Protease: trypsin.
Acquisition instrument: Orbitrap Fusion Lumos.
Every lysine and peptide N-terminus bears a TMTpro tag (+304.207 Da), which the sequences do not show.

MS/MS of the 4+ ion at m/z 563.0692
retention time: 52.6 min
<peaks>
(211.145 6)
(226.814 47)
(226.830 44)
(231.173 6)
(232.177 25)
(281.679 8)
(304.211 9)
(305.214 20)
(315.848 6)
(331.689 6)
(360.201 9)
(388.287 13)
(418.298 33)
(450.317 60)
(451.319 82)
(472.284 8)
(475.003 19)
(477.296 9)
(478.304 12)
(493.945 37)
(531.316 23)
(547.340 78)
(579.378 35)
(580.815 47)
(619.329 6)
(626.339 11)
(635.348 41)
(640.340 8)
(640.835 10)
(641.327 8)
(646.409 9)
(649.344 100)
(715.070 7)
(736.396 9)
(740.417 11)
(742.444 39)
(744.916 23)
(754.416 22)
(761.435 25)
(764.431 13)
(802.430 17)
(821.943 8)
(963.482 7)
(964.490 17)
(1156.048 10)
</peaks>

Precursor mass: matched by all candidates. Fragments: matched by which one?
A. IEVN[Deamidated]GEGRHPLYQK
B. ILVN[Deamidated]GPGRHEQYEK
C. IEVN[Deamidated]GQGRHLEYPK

Final answer: A, IEVN[Deamidated]GEGRHPLYQK. Matched b and y fragment ions: 12 for A, 2 for B and 7 for C.

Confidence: very high
Fragment assignments: 649.344 = b9^2+, 451.319 = y1, 547.340 = b2, 580.815 = b8^2+, 742.444 = y3, 579.378 = y2, 418.298 = b1, 761.435 = b4, 744.916 = y10^2+, 754.416 = b11^2+, 305.214 = intact tag, 802.430 = y11^2+, 640.835 = b9-17^2+, 646.409 = b3, 736.396 = y10-17^2+, 281.679 = y2-17^2+, 640.340 = b9-18^2+, 211.145 = internal PL